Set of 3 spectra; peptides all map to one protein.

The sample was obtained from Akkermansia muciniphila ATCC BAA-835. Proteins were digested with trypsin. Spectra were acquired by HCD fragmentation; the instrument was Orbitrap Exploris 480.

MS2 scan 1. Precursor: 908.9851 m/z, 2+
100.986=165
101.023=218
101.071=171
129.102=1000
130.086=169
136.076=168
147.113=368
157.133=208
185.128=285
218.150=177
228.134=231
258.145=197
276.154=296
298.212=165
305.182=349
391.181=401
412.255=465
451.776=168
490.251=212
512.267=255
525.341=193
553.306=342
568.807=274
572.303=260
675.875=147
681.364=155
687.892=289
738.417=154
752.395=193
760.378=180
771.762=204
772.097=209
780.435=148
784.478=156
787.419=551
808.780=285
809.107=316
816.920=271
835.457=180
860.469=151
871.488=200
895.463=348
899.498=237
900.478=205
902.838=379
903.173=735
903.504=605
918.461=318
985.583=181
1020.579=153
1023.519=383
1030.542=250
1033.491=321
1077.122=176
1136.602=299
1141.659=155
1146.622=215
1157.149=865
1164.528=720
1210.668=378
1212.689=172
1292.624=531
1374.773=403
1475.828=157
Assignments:
147.113 → y(1) +K
276.154 → y(2) +E
391.181 → y(3) +D
490.251 → y(4) +V
787.419 → y(7) +PSL
918.461 → y(8) +M
1033.491 → y(9) +D
1164.528 → y(10) +M
1292.624 → y(11) +K
760.378 → y(13)++ +NL
816.920 → y(14)++ +L
185.128 → b(2) +AL
298.212 → b(3) +L
412.255 → b(4) +N
525.341 → b(5) +L
784.478 → b(7) +KM
899.498 → b(8) +D
1030.542 → b(9) +M
129.102 → y(1)-H2O
130.086 → y(1)-NH3
258.145 → y(2)-H2O
157.133 → a(2)
Top hit: ALLNLKMDMPSLVDEK - confident, 99%
Probable co-eluting peptide: RIPADQVDQLLTPIFDREAIKSAK/3 at m/z 908.84, with y(2) 218.150, y(3) 305.182, b(5) 553.306, b(6) 681.364, b(7) 780.435, b(8) 895.463, b(9) 1023.519, b(10) 1136.602, y(12) 1374.773, y(13) 1475.828

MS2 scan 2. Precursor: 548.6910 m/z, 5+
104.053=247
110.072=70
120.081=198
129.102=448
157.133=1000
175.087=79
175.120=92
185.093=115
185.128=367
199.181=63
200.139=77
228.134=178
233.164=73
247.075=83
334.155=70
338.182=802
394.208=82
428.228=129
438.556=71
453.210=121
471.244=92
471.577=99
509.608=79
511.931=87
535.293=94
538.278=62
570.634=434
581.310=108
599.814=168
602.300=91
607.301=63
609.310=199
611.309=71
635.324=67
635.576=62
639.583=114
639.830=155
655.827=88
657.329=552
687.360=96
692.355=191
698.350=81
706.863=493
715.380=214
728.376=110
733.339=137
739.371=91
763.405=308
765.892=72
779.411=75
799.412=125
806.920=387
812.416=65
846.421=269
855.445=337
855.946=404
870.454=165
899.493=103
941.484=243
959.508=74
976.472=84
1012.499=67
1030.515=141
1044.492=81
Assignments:
175.120 → y(1) +R
338.182 → y(2) +Y
453.210 → y(3) +D
581.310 → y(4) +K
728.376 → y(5) +F
799.412 → y(6) +A
870.454 → y(7) +A
941.484 → y(8) +A
471.244 → y(8)++
535.293 → y(9)++ +K
599.814 → y(10)++ +E
657.329 → y(11)++ +D
438.556 → y(11)+++
706.863 → y(12)++ +V
471.577 → y(12)+++
763.405 → y(13)++ +L
806.920 → y(14)++ +S
538.278 → y(14)+++
855.445 → y(15)++ +P
570.634 → y(15)+++
185.128 → b(2) +AL
899.493 → b(8)
698.350 → y(12)-NH3++
157.133 → a(2)
185.093 → internal PS
200.139 → internal KA
228.134 → internal LN
247.075 → internal MD
104.053 → imm(M)
120.081 → imm(F)
855.946 → y(15)++ isotope
Top hit: ALLNLKMDMPSLVDEKAAAFKDYR - confident, 99%

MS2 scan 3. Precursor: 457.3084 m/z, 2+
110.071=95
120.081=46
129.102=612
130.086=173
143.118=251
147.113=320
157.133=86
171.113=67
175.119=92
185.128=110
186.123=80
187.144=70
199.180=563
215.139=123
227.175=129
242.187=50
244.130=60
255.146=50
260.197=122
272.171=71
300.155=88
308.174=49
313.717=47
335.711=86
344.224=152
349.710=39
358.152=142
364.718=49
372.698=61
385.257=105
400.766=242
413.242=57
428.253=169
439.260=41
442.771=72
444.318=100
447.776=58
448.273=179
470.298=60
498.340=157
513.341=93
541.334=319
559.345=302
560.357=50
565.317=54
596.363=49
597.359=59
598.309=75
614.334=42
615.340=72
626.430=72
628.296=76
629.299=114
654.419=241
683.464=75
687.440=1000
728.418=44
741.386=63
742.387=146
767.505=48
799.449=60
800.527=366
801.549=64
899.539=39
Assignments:
147.113 → y(1) +K
260.197 → y(2) +I
444.318 → y(4) +AI
559.345 → y(5) +D
687.440 → y(6) +K
344.224 → y(6)++
800.527 → y(7) +L
400.766 → y(7)++
227.175 → b(2) +LL
470.298 → b(4) +KD
541.334 → b(5) +A
654.419 → b(6) +I
767.505 → b(7) +I
129.102 → y(1)-H2O
130.086 → y(1)-NH3
242.187 → y(2)-H2O
335.711 → y(6)-NH3++
199.180 → a(2)
513.341 → a(5)
157.133 → internal AI-CO
185.128 → internal AI
244.130 → internal KD
300.155 → internal DAI
413.242 → internal DAII
428.253 → internal LKDA
Top hit: LLKDAIIK - confident, 99%

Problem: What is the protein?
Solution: Thioredoxin domain-containing protein (Amuc_1635, B2UM11).

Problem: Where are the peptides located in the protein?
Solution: LLKDAIIK (195-202), ALLNLKMDMPSLVDEK (301-316), ALLNLKMDMPSLVDEKAAAFKDYR (301-324).

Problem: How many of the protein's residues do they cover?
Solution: Together they cover 32 out of 432 residues (7%).